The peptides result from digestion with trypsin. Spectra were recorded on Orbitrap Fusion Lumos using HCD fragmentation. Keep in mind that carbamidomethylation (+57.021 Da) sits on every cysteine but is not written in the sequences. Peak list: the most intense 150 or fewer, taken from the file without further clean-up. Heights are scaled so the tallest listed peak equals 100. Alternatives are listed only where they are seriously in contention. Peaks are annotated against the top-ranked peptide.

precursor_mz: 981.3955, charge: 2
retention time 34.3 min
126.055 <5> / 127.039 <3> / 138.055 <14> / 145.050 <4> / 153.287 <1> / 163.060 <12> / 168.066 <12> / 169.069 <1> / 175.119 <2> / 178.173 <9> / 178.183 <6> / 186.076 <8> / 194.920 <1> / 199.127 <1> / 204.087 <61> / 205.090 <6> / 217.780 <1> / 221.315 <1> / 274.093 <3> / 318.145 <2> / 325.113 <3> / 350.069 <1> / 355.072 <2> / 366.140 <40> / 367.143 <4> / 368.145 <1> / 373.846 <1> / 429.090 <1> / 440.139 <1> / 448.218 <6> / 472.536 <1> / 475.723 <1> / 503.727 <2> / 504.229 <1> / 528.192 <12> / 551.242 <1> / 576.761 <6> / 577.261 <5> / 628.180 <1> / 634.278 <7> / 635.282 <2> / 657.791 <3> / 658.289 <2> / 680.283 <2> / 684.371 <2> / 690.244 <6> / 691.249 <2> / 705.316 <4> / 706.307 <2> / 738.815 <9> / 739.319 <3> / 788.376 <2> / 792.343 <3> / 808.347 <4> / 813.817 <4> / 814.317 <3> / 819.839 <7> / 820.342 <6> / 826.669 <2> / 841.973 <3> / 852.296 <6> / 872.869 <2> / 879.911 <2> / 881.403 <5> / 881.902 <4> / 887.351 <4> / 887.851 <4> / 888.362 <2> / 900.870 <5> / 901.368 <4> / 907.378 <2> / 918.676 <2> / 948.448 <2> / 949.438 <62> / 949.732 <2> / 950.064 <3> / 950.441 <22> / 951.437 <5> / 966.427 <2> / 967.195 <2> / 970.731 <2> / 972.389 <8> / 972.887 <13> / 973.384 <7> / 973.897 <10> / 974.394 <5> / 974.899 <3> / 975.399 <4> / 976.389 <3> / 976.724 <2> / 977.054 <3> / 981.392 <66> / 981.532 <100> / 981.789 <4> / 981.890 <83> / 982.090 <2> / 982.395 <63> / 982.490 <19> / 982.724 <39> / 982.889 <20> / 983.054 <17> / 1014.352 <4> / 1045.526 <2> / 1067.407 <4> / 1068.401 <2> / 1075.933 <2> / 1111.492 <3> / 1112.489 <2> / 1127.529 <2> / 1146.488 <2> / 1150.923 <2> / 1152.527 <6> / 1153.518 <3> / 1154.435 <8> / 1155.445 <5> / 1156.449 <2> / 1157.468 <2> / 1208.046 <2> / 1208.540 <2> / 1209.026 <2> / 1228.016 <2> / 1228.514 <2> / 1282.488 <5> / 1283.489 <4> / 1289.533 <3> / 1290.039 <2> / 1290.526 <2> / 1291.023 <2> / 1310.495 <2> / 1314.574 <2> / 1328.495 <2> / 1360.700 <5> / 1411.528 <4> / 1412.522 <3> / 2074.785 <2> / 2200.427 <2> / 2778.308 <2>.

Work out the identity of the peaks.
981.89 precursor(2+) iso1, 981.39 precursor(2+), 982.40 precursor(2+) iso2, 982.89 precursor(2+) iso3, 972.89 precursor-NH3(2+), 972.39 precursor-H2O(2+), 1154.44 y11, 973.38 precursor-NH3(2+) iso1, 634.28 y6, 448.22 y4, 1282.49 y12, 1155.45 y11 iso1, 808.35 b7, 813.82 y15(2+), 1411.53 y13, 887.85 y16(2+) iso1, 1067.41 y10, 705.32 y7, 887.35 y16(2+), 1283.49 y12 iso1, 792.34 y8, 814.32 y15(2+) iso1, 1412.52 y13 iso1, 635.28 y6 iso1, 907.38 y9, 1328.50 b12, 318.15 b3-H2O, 175.12 y1, 1310.50 b12-H2O, 680.28 b6, 1068.40 y10 iso1, 1156.45 y11 iso2, 551.24 b5

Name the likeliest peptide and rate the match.
- TSFSQEQSCDSAGEGSER, 99%

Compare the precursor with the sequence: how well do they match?
Referenced to the computed m/z of 981.3925, the error is +3.0 ppm.

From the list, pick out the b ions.
b5, b6, b7 and b12.

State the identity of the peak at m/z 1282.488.
For m/z 1282.488, the assignment is y12: the last 12 residues (QSCDSAGEGSER), charge 1+.